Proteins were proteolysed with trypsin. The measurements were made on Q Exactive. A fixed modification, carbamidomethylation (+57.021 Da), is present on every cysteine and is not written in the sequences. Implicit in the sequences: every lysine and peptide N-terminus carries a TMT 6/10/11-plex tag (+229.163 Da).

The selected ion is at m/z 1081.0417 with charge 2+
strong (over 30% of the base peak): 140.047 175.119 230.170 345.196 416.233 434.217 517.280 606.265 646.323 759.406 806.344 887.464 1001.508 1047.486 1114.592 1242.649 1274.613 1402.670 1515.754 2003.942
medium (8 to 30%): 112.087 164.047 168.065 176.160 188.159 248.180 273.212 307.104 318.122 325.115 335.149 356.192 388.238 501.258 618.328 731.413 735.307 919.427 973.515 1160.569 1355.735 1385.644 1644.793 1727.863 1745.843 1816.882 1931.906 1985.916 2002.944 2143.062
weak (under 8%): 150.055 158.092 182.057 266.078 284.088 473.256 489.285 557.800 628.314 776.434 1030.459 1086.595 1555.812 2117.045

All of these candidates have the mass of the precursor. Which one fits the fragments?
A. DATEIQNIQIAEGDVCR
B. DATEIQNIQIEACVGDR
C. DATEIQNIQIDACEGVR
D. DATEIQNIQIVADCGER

Answer: A
Matched fragment ions of the b and y series: 27 for A, 23 for B, 21 for C and 21 for D.

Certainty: 0.99
Labelled peaks: R-17 immonium 112.087, y1-17 158.092, y1 175.119, intact tag 230.170, y2-17 318.122, y2 335.149, b1 345.196, int. IQN 356.192, a2 388.238, b2 416.233, y3 434.217, a3 489.285, b3 517.280, y5 606.265, a4 618.328, b4-18 628.314, b4 646.323, a5 731.413, y6 735.307, b5 759.406, y7 806.344, b6 887.464, y8 919.427, a7 973.515, b7 1001.508, y9-17 1030.459, y9 1047.486, a8 1086.595, b8 1114.592, y10 1160.569, b9 1242.649, y11 1274.613, b10 1355.735, y12-17 1385.644, y12 1402.670, y13 1515.754, b12 1555.812, y14 1644.793, b14 1727.863, y15 1745.843, y16 1816.882